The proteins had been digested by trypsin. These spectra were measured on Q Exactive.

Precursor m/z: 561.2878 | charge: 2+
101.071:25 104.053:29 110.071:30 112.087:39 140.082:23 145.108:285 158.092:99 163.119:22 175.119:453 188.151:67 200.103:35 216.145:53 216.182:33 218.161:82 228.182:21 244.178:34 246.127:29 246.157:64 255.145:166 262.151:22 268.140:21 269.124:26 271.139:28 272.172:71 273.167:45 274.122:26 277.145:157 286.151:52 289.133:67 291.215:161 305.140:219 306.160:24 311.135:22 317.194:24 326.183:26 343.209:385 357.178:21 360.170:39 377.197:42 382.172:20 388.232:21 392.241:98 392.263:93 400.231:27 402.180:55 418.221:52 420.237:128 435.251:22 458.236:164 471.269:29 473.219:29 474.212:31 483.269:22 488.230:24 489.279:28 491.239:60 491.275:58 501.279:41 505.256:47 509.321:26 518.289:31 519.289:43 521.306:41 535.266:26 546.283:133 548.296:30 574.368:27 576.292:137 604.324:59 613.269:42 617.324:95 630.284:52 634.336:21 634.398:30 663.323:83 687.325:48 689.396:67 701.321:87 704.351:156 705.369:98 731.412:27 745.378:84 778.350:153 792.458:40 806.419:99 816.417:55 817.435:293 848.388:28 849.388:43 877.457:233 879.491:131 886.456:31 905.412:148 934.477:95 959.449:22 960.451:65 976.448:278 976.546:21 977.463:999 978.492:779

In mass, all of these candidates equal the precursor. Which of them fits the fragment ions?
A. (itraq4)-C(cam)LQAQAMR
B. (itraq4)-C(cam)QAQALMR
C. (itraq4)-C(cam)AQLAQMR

(itraq4)-C(cam)LQAQAMR, choice A.

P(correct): 0.99
Fragment assignments:
175.119: y1
306.160: y2
377.197: y3
505.256: y4
576.292: y5
704.351: y6
817.435: y7
305.140: b1
418.221: b2
546.283: b3
617.324: b4
745.378: b5
816.417: b6
158.092: y1-NH3
289.133: y2-NH3
360.170: y3-NH3
488.230: y4-NH3
687.325: y6-NH3
277.145: a1
518.289: a3
271.139: int AQA
402.180: int AQAM
101.071: Q immonium
104.053: M immonium
112.087: R-NH3 immonium
145.108: intact tag